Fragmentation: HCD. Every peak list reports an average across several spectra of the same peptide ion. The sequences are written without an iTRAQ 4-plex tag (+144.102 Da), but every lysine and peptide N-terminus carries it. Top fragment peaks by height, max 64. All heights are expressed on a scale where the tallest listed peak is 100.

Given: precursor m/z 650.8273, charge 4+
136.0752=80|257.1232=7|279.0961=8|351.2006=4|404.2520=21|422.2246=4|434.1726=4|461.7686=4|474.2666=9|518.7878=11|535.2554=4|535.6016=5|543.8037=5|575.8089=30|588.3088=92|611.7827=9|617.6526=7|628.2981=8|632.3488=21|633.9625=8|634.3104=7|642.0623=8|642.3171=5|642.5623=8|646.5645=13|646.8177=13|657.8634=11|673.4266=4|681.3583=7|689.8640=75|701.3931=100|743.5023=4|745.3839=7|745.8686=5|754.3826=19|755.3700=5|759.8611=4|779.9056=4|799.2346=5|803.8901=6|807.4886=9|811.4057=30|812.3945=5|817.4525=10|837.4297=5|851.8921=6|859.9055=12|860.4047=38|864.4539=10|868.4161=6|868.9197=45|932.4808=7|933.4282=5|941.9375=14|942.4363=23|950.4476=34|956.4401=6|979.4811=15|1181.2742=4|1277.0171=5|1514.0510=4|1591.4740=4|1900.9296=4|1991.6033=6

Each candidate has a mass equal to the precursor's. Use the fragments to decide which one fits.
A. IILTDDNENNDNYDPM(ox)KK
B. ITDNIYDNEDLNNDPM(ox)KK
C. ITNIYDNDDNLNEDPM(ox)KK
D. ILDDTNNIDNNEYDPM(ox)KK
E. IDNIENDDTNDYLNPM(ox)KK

Candidate B.

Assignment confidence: secure
Interpreted peaks: 701.3931 b5; 588.3088 b4; 136.0752 immonium Y; 689.8640 y9^2+; 868.9197 y12^2+; 860.4047 y12-NH3^2+; 950.4476 y13^2+; 811.4057 y11^2+; 575.8089 y7^2+; 942.4363 y13-NH3^2+ iso1; 632.3488 y8^2+; 404.2520 y4^2+; 754.3826 y10^2+; 979.4811 b7; 941.9375 y13-NH3^2+; 646.8177 precursor-NH3^4+ iso1; 646.5645 precursor-NH3^4+; 859.9055 y12-H2O^2+; 518.7878 y6^2+; 657.8634 y9-CH4SO^2+; 864.4539 b6; 807.4886 y4; 474.2666 b3; 279.0961 int YD; 633.9625 y13^3+; 745.3839 y10-H2O^2+; 745.8686 y10-NH3^2+; 543.8037 y7-CH4SO^2+; 461.7686 y5^2+; 743.5023 y4-CH4SO